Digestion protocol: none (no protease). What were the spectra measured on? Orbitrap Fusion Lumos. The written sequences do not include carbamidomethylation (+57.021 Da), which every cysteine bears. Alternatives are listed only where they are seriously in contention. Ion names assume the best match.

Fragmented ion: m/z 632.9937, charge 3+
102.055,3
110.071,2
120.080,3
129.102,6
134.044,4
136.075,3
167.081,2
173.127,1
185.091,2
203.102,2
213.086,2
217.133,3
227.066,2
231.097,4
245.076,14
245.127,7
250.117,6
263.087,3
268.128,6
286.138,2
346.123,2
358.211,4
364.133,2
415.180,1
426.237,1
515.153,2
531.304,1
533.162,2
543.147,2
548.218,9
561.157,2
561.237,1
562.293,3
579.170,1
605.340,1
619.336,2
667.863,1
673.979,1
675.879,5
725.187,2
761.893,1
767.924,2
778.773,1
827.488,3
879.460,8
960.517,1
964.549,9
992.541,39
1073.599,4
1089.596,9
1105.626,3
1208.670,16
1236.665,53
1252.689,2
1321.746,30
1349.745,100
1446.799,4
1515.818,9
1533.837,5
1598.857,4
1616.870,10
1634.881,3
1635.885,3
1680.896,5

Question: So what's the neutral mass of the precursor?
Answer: Take the m/z, subtract 1.00728, multiply what remains by 3, and you get 1895.959 Da.

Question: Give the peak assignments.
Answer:
- imm. E, 102.055
- imm. H, 110.071
- imm. F, 120.080
- y1, 134.044
- imm. Y, 136.075
- internal PS-H2O, 167.081
- internal PS, 185.091
- internal TE-CO, 203.102
- internal TE-H2O, 213.086
- internal PF-CO, 217.133
- internal TE, 231.097
- y2-H2O, 245.076
- internal PF, 245.127
- y2, 263.087
- internal PST-H2O, 268.128
- internal PST, 286.138
- y3-H2O, 346.123
- internal LPF, 358.211
- y3, 364.133
- internal PSTE, 415.180
- y5, 548.218
- b6, 879.460
- a7, 964.549
- b7, 992.541
- b8, 1089.596
- a9, 1208.670
- b9, 1236.665
- a10, 1321.746
- b10, 1349.745
- b11, 1446.799
- b12-H2O, 1515.818
- b12, 1533.837
- b13-H2O, 1616.870
- b13, 1634.881
- b13+i, 1635.885

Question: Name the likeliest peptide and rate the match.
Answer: FRKFHYLPFLPSTED (0.99)